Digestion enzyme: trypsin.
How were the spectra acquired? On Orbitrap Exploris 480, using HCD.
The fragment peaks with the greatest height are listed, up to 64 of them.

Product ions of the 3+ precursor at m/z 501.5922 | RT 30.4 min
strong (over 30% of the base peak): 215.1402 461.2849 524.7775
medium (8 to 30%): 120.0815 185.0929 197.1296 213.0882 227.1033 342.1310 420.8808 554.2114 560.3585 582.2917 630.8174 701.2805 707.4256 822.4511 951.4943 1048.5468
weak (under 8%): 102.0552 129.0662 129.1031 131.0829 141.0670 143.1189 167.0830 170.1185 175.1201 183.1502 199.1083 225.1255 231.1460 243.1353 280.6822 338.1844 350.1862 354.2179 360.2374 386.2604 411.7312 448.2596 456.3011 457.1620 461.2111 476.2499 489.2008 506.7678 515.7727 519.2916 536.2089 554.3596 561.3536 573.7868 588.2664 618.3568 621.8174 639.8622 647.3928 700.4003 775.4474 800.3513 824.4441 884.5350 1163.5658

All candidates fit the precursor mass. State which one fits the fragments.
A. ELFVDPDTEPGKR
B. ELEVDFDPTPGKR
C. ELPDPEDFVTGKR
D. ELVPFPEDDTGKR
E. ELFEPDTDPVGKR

It's C: ELPDPEDFVTGKR. The number of matched b and y ions is 4 for A, 4 for B, 18 for C, 6 for D and 4 for E.

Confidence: 99%
Identified fragments:
- a1, 102.0552
- imm(F), 120.0815
- y1, 175.1201
- internal PD-CO, 185.0929
- internal PE-CO, 199.1083
- internal PD, 213.0882
- a2, 215.1402
- b2-H2O, 225.1255
- internal PE, 227.1033
- y4++, 231.1460
- b2, 243.1353
- y5++, 280.6822
- internal DPE, 342.1310
- y6++, 354.2179
- y3, 360.2374
- y7++, 411.7312
- y11+++, 420.8808
- internal DPED, 457.1620
- y4, 461.2849
- y8++, 476.2499
- internal PEDF, 489.2008
- y9-H2O++, 515.7727
- y9++, 524.7775
- internal PDPED, 554.2114
- y5, 560.3585
- y10++, 582.2917
- internal PEDFV, 588.2664
- y11-H2O++, 621.8174
- y11++, 630.8174
- internal PDPEDF, 701.2805
- y6, 707.4256
- y7, 822.4511
- y8, 951.4943
- y9, 1048.5468
- y10, 1163.5658